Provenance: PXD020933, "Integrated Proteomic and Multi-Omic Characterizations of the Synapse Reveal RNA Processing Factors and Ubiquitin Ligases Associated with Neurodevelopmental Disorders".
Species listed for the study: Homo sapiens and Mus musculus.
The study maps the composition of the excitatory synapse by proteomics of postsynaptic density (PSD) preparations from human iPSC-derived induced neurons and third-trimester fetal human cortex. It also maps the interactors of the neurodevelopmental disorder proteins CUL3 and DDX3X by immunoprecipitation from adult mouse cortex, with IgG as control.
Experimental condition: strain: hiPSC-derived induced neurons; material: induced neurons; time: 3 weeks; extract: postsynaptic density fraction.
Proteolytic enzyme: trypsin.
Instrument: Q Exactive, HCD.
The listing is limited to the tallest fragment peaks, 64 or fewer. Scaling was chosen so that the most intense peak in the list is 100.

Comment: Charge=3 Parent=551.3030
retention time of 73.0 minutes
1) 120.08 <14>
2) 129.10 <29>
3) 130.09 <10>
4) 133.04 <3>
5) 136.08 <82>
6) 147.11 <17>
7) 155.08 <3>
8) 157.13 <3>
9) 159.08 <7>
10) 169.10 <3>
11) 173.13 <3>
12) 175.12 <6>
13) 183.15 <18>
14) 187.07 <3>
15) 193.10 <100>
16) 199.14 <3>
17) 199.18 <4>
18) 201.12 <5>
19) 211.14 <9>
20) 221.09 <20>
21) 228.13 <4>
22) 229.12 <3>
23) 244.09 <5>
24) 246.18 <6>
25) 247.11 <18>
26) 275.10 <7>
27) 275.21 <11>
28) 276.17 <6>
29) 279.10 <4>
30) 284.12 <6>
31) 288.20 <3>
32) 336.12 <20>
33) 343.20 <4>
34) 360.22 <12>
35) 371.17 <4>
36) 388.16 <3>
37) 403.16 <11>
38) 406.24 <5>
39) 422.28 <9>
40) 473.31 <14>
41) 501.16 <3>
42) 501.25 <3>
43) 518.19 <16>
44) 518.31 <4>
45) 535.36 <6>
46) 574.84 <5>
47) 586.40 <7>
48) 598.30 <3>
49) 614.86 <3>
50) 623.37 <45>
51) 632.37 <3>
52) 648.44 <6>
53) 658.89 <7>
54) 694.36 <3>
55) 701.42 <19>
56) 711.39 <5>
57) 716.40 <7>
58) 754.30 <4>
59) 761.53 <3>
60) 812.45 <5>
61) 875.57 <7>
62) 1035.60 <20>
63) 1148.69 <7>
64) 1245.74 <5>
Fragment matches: a2 (193.10); immonium Y (136.08); y10++ (623.37); y1-H2O (129.10); b2 (221.09); y8 (1035.60); b3 (336.12); PL-CO internal (183.15); y1 (147.11); immonium F (120.08); y2 (275.21); y1-NH3 (130.09); y3 (422.28); PL internal (211.14); y9 (1148.69); DA-CO internal (159.08); y7 (875.57); y12++ (716.40); y11++ (658.89); y4 (535.36); y5 (648.44); FK internal (276.17); DAP internal (284.12); PLC(+57.02)NLL internal (711.39); y9++ (574.84); y10 (1245.74); PLC(+57.02) internal (371.17); YD internal (279.10); NL internal (228.13); y8++ (518.31); DA internal (187.07); PLC(+57.02)NL internal (598.30); AP internal (169.10); y6 (761.53); y10-NH3++ (614.86); immonium C(cam) (133.04); LC(+57.02)NL internal (501.25); LC(+57.02)N internal (388.16)
Likeliest peptide: GYDAPLC(+57.02)NLLLFKK
Reliability: 50%
Runners-up: GYDAPLC(+57.02)NLILFKK (confidence 50%)
These differ only by I and L, which have the same mass.
Observed mass: 1650.887 Da